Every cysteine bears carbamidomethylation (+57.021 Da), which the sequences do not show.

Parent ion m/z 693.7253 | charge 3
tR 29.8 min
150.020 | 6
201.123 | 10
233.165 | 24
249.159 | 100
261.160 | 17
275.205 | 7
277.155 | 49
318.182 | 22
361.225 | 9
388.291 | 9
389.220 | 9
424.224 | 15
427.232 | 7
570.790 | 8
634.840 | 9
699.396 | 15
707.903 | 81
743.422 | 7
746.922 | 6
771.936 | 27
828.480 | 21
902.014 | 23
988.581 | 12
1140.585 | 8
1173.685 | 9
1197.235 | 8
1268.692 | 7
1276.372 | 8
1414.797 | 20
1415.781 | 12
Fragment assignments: [(201.123, "internal SL"), (233.165, "internal IF-28"), (249.159, "a2"), (261.160, "internal IF"), (275.205, "y2"), (277.155, "b2"), (318.182, "internal FLG"), (388.291, "y3"), (389.220, "internal FLGA"), (424.224, "b3"), (427.232, "internal PGSGK"), (699.396, "y14-17(2+)"), (707.903, "y14(2+)"), (743.422, "y15(2+)"), (771.936, "y16(2+)"), (828.480, "y17(2+)"), (902.014, "y18(2+)"), (988.581, "y9"), (1173.685, "y11"), (1414.797, "y14")]
Call: YIFLGAPGSGKGTQSLNLKK [0.90]
Mods: none; Precursor mass error: +0.8 ppm; Observed mass: 2078.154 Da

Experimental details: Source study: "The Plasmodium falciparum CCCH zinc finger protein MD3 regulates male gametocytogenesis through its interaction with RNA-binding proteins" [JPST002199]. BioID proximity labelling in gametocytes, streptavidin enrichment of biotinylated proteins, then LC-MS/MS proteomics. Sample details: organism: Plasmodium falciparum. For digestion, trypsin was used. For these spectra the fragmentation method was HCD.